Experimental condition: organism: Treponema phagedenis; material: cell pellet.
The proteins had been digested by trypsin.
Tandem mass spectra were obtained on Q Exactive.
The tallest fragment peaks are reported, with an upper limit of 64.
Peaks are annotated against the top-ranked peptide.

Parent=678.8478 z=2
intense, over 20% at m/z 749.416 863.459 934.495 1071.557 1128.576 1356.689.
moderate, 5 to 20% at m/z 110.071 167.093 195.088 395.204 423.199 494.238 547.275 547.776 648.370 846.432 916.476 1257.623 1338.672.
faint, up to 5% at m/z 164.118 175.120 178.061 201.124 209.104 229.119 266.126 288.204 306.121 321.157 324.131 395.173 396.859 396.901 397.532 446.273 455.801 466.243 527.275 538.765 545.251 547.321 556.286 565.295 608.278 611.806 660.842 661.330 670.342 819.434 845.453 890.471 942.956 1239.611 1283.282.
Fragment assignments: 110.071 = Imm-H, 167.093 = internal-GH-CO, 175.120 = y1, 195.088 = internal-GH, 201.124 = a2, 209.104 = internal-HA, 229.119 = b2, 266.126 = internal-GHA, 288.204 = y2, 306.121 = internal-EGH-H2O, 324.131 = internal-EGH, 395.204 = a4, 423.199 = b4, 446.273 = y4, 466.243 = a5, 494.238 = b5, 527.275 = y10-H2O++, 547.321 = y5, 608.278 = b6, 648.370 = y6, 670.342 = p-NH3++, 749.416 = y7, 845.453 = y8-H2O, 846.432 = y8-NH3, 863.459 = y8, 916.476 = y9-H2O, 934.495 = y9, 1071.557 = y10, 1128.576 = y11, 1239.611 = y12-H2O, 1257.623 = y12, 1356.689 = p
Matches: {"VEGHANTTTGTLR": "firm"}
PTMs: none
Monoisotopic mass: 1355.6793 Da
Precursor mass error: +1.3 ppm
Share of listed intensity explained: 88%
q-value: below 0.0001
Order taken from the database: G10-T11